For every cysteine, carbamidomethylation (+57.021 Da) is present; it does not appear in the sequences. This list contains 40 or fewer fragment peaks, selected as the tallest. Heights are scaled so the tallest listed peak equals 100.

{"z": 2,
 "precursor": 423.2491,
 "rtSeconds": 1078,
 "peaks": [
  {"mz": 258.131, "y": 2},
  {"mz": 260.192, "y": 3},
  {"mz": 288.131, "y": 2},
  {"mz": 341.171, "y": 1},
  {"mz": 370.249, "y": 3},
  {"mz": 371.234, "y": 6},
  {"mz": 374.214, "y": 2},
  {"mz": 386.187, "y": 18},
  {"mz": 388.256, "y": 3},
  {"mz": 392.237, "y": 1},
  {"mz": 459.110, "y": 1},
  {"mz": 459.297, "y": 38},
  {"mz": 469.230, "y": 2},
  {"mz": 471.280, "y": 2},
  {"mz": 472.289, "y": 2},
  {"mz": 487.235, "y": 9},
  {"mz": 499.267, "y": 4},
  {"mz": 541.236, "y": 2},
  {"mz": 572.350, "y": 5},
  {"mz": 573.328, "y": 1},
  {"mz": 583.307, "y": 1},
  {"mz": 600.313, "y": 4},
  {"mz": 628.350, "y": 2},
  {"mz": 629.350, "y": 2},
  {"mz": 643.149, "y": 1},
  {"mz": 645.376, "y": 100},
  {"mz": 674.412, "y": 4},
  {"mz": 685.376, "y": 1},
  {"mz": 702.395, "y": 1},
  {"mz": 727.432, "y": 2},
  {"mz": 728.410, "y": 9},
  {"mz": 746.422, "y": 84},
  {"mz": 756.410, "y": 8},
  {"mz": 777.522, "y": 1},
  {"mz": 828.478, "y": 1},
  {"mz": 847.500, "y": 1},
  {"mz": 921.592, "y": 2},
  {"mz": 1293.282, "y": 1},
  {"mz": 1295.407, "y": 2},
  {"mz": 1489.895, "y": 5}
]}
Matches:
  VTWAQIK (prob. 99%)
Mods: none
Elemental formula: C40H64N10O10
Calculated monoisotopic mass: 844.4807 Da
Matched intensity: 76%
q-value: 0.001
Source protein: H(+)-transporting two-sector ATPase (AM587_10013361, W2I7V0)
Residues: 567-573
Taxon: Phytophthora nicotianae
Measured neutral mass: 844.484 Da
Order not fixed by the main ion series: I6-K7
Ions assigned: y_5 645.376, y_6 746.422, y_4 459.297, int. TWAQ 487.235, y_6-H2O 728.410, y_3-NH3 371.234, int. WAQI 499.267, y_2 260.192, y_3-H2O 370.249, y_3 388.256, y_5-NH3 628.350

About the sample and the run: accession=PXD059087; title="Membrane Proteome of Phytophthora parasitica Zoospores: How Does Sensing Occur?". The sample analysed here came from Phytophthora nicotianae. Sample details: material: zoospore flagella membrane fraction; time: zoospore stage; medium: V8 liquid medium, then 2% water agar for 7 days, zoospores released in water; extract: membrane-enriched (Mem-PER), SDS-PAGE gel band in-gel tryptic digest. For digestion, trypsin was used. Instrument | timsTOF Pro.